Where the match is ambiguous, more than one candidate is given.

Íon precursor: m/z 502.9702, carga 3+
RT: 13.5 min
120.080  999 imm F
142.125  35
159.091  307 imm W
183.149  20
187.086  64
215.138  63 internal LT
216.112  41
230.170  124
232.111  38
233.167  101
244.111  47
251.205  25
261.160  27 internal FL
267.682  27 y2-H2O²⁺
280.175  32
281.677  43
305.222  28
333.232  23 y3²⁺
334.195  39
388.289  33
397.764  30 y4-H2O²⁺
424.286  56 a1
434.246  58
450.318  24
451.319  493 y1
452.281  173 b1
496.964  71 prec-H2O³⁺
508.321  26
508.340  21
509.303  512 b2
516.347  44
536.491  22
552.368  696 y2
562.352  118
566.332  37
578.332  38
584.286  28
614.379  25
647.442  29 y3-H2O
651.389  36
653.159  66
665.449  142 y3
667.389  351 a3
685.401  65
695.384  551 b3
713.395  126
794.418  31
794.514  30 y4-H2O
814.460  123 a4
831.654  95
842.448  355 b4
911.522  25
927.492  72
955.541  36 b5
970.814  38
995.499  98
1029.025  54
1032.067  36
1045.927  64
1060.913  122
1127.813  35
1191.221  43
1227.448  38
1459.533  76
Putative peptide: [TMTpro]-FGWFLTK[TMTpro]
Estimated probability: 99%
Elemental formula: C63[13C]14H113N11[15N]4O15
Error: -0.3 ppm
Bonds covered: 6 of 6
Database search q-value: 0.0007
Protein: 2',3'-cyclic-nucleotide 3'-phosphodiesterase (CNP, P09543)
Species: Homo sapiens
Measured neutral mass: 1505.889 Da
Termini: one end was not made by the enzyme
Order taken from the database: none

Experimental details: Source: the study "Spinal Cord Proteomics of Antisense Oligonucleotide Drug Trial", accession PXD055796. Organism(s): Homo sapiens. Conditions of this sample: run type: fraction series; material: spinal cord tissue; extract: high-pH reversed-phase peptide fraction; fraction: 62. Peptides were produced with trypsin as the protease. MS2 spectra: HCD, acquired on Orbitrap Astral.